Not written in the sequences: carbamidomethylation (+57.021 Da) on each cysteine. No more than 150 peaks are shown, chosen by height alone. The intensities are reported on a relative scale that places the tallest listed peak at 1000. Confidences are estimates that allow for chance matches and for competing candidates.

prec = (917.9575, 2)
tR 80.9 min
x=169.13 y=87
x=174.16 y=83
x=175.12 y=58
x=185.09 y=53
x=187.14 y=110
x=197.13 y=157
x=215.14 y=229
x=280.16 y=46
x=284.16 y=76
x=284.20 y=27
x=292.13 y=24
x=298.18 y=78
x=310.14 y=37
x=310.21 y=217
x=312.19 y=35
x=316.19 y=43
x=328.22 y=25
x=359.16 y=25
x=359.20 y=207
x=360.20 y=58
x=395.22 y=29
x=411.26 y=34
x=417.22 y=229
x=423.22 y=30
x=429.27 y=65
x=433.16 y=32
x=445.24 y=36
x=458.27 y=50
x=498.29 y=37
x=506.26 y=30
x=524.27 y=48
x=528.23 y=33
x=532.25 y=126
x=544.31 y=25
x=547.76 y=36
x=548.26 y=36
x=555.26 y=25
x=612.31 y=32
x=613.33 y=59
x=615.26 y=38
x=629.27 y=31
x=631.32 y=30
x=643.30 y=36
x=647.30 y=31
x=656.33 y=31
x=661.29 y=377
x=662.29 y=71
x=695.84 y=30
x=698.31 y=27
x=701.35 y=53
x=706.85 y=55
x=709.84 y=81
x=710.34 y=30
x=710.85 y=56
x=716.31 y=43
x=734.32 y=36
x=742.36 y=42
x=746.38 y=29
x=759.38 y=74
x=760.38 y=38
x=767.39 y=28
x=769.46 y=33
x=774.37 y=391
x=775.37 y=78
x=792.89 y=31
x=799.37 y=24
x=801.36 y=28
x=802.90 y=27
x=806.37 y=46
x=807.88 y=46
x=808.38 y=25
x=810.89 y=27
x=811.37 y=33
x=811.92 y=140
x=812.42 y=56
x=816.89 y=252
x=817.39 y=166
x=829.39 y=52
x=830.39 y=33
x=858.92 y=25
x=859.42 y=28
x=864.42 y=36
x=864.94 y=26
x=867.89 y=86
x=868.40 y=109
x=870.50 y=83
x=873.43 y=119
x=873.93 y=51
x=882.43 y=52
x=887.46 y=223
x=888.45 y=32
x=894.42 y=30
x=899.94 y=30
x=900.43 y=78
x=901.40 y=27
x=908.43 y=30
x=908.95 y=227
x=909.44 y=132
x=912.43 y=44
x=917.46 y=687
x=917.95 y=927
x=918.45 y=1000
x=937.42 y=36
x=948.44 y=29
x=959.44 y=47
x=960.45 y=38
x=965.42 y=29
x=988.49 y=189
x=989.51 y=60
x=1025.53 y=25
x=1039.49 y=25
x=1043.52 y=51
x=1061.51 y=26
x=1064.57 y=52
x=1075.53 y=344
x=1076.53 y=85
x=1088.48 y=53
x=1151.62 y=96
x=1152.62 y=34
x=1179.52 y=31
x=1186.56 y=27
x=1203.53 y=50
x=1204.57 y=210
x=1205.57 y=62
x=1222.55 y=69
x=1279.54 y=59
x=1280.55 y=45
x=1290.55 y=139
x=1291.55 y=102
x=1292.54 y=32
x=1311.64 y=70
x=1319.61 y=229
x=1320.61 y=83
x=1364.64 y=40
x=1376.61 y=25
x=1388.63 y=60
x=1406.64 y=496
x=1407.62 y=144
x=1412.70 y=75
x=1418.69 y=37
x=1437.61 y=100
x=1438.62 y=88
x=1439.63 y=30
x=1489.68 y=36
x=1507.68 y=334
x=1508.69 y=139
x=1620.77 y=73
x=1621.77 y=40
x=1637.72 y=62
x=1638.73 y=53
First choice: LTLTSDESTLIEDGNAR
Est. probability: 99%
Not ruled out: none in contention
PTMs: none
Theoretical neutral mass: 1833.8956 Da
Precursor mass error: +2.6 ppm
Bond coverage: 14 of 16
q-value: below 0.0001
Neutral mass: 1833.900 Da
Matched peaks:
- 175.12: y1
- 187.14: a2
- 197.13: b2-H2O
- 215.14: b2
- 298.18: internal TLT-H2O
- 310.21: b3-H2O
- 316.19: internal TLT
- 328.22: b3
- 360.20: y3
- 411.26: b4-H2O
- 417.22: y4
- 429.27: b4
- 433.16: internal TSDE
- 498.29: b5-H2O
- 532.25: y5
- 631.32: b6
- 661.29: y6
- 662.29: y6 isotope
- 742.36: b7-H2O
- 774.37: y7
- 810.89: y15²⁺
- 829.39: b8-H2O
- 887.46: y8
- 908.95: precursor-H2O²⁺
- 909.44: precursor-H2O²⁺ isotope
- 917.95: precursor²⁺
- 918.45: precursor²⁺ isotope
- 948.44: b9
- 988.49: y9
- 1043.52: b10-H2O
- 1075.53: y10
- 1076.53: y10 isotope
- 1186.56: y11-H2O
- 1204.57: y11
- 1205.57: y11 isotope
- 1319.61: y12
- 1320.61: y12 isotope
- 1388.63: y13-H2O
- 1406.64: y13
- 1418.69: b13
- 1489.68: y14-H2O
- 1507.68: y14
- 1508.69: y14 isotope
- 1620.77: y15
- 1621.77: y15 isotope
Probable co-eluting peptide: VPSLFSDEEENEVPSR (2+), giving b3 284.16, y3 359.20, y4 458.27, b5 544.31, y7 830.39, y8 959.44, y9 1088.48, y12 1437.61, y14 1637.72

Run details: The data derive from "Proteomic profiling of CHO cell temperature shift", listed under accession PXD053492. Biological source: Cricetulus griseus. Sample conditions: strain: CHO-K1 (monoclonal antibody producing); material: cells; medium: SFM-II; treatment: 37 °C (no shift). Digest: trypsin. The instrument in this experiment was Orbitrap Eclipse; ions were fragmented by HCD.